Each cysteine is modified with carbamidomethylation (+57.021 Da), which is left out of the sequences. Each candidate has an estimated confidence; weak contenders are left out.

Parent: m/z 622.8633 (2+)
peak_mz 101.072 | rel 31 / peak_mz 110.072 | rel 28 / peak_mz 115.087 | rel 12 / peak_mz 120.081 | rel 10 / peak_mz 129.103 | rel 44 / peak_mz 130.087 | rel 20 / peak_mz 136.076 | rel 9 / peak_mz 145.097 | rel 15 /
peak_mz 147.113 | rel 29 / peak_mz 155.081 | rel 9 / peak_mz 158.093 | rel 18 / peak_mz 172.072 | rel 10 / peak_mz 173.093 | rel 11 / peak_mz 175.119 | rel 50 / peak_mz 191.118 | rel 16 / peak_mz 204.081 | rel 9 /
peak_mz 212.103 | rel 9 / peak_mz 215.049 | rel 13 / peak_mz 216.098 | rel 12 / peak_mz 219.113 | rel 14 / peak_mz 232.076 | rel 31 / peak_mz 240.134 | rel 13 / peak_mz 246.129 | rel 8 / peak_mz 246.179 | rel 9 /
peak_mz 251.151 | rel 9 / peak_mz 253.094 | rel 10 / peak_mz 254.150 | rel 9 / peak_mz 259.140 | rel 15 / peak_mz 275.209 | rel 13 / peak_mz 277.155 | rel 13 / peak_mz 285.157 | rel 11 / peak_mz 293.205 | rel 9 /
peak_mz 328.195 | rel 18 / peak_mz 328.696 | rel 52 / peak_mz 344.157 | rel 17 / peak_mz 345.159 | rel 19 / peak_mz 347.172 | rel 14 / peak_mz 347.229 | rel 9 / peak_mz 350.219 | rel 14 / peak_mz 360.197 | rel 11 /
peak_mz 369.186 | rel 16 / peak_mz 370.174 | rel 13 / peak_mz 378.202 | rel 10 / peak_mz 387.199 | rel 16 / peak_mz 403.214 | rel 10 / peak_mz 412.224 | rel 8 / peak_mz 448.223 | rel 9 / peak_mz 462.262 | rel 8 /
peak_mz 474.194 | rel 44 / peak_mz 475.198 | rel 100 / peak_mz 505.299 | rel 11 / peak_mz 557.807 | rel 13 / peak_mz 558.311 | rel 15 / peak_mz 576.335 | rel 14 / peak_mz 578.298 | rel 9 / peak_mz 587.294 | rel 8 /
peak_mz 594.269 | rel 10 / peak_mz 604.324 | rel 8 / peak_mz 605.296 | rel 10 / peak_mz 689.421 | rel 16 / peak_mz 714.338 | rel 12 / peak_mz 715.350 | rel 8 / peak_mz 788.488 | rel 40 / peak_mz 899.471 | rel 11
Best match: ATNGIVLATEKK (99%)
Molecular formula: C54H97N15O18
Precursor error: -1.2 ppm
Organism: Neurospora crassa
Observed mass: 1243.712 Da
Order taken from the database: A1-T2, N3-G4, T9-E10
Ions assigned: 129.103: y1-H2O; 130.087: y1-NH3; 145.097: a2; 147.113: y1; 155.081: b2-H2O; 173.093: b2; 259.140: a3; 275.209: y2; 344.157: b4; 505.299: y4; 576.335: y5; 689.421: y6; 788.488: y7

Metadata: The biological source of the sample is Neurospora crassa. Sample conditions: strain: FGSC 2489; genotype: wild type; medium: Vogel's salts, pre-grown on 2% sucrose; treatment: D-galacturonic acid + L-rhamnose; dose: 1 mM each; time: 2 minute. Digestion: trypsin. Source instrument: Q Exactive.